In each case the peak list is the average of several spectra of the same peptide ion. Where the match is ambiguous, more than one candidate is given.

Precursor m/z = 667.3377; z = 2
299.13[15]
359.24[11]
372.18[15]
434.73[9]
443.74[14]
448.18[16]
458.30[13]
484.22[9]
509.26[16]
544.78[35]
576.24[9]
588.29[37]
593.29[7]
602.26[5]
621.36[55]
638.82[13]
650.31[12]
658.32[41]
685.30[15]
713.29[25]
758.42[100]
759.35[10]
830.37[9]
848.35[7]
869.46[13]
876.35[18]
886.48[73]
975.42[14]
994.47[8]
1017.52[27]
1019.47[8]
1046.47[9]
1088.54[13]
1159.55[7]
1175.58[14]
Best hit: GTSAMQHYVAIR
Conf.: secure, 99%
Also possible: n/a
Elemental formula: C57H92N18O17S
Monoisotopic mass: 1332.6609 Da
Share of listed intensity explained: 87%
Cleavages seen: 11 of 11
Residues whose order the peaks leave open: none
Interpreted peaks:
299.13: b4-18
359.24: y3
443.74: y7^2
448.18: b5
458.30: y4
509.26: y8^2
544.78: y9^2
576.24: b6
588.29: y10^2
621.36: y5
638.82: y11^2
658.32: p-18^2
685.30: a7
713.29: b7
758.42: y6
848.35: a8
869.46: y7-17
876.35: b8
886.48: y7
975.42: b9
1017.52: y8
1046.47: b10
1088.54: y9
1159.55: b11
1175.58: y10

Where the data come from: Sample organism: Zea mays. Fragmentation used: CID.